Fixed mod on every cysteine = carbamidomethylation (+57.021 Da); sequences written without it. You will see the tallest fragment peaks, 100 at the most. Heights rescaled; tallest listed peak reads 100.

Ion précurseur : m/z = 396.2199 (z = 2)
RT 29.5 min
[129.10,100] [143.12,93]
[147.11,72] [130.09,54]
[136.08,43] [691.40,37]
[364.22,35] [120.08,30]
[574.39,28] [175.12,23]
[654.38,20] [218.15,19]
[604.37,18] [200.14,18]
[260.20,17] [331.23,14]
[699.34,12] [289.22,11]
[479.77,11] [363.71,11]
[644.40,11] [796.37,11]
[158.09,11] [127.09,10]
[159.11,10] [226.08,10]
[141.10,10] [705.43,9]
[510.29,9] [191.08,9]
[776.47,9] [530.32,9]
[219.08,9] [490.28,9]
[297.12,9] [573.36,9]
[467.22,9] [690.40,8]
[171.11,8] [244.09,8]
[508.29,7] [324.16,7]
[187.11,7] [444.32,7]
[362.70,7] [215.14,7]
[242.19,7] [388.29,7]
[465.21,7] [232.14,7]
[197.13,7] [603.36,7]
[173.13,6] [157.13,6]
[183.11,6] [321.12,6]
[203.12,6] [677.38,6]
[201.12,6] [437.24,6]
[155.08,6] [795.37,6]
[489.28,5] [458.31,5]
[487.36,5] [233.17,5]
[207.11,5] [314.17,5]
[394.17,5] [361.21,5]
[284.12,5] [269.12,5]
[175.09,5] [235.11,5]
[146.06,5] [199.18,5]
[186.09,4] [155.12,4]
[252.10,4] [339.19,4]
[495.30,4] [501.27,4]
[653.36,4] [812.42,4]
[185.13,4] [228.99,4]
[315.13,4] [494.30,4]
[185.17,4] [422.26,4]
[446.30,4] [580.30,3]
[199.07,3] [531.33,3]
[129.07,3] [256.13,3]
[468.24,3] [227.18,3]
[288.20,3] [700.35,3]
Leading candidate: AM(+15.99)ELLAK
Assignment confidence: confident, 98%
Mods: oxidation on M2
Molecular formula: C34H62N8O11S
Precursor error: -0.8 ppm
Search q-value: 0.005
Precursor neutral mass: 790.425 Da
Marked peaks:
y1: 147.11
y2: 218.15
y3: 331.23
y4: 444.32
y5: 573.36
b2: 219.08
y1-H2O: 129.10
y1-NH3: 130.09
y2-H2O: 200.14
y2-NH3: 201.12
b2-CH4SO: 155.08
b3-CH4SO: 284.12
b5-CH4SO: 510.29
a2: 191.08
parent-CH4SO++: 364.22

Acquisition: Sample conditions: organism: Metallosphaera javensis and Candidatus Micrarchaeota ARM-1; material: whole cells; treatment: co-culture with symbiont ARM-1. Digestion was done with trypsin. Instrument and fragmentation method: Orbitrap Exploris 480, HCD.